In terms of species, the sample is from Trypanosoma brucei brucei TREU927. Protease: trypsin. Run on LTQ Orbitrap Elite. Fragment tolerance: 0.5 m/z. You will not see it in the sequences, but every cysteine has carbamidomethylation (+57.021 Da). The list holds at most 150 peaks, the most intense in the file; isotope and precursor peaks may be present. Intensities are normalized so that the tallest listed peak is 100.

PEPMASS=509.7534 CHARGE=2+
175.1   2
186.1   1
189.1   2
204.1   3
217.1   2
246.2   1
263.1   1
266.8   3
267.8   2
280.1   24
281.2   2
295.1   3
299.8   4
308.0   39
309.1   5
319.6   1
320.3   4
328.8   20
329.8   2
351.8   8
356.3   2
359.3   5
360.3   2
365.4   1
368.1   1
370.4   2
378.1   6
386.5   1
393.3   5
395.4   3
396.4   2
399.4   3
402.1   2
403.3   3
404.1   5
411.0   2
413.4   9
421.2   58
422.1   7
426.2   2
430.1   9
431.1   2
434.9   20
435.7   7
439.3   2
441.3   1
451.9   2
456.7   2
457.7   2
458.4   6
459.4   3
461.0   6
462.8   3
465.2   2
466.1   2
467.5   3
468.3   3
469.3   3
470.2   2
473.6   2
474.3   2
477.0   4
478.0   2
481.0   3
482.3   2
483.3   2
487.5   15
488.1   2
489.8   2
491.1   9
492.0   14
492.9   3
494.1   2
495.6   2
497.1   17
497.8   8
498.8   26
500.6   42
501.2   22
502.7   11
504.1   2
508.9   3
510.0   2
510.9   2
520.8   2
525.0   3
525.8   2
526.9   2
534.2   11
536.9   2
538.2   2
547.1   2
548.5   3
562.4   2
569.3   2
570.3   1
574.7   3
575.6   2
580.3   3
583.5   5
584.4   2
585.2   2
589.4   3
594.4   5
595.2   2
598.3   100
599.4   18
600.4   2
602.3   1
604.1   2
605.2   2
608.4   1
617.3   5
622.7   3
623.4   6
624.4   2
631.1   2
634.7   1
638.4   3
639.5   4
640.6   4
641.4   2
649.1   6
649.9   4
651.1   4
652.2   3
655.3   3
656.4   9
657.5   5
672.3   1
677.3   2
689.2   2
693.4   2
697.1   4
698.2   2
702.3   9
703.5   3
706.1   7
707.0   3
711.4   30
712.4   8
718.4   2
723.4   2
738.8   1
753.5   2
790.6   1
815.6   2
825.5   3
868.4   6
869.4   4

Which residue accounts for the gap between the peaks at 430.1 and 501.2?
The distance between the peaks is 71.1, which fits the residue mass of alanine (A), 71.0.

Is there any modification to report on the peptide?
No.

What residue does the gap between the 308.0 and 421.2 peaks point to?
Taking the difference yields 113.2, in agreement with leucine or isoleucine (L/I), residue mass 113.1.

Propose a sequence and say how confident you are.
CFLPAPEGK [very likely]

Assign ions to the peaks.
204.1 is y2, 430.1 is y4, 501.2 is y5, 598.3 is y6, 711.4 is y7, 308.0 is b2, 421.2 is b3, 483.3 is y5-18, 580.3 is y6-18, 280.1 is a2, 500.6 is parent-18(2+), 422.1 is b3 13C, 431.1 is y4 13C, 599.4 is y6 13C, 712.4 is y7 13C

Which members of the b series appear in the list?
b2 and b3.

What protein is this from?
RNA editing associated helicase 2 (REH2, Q581T1), residues 1640 to 1648.

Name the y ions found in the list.
y2, y4, y5, y6 and y7.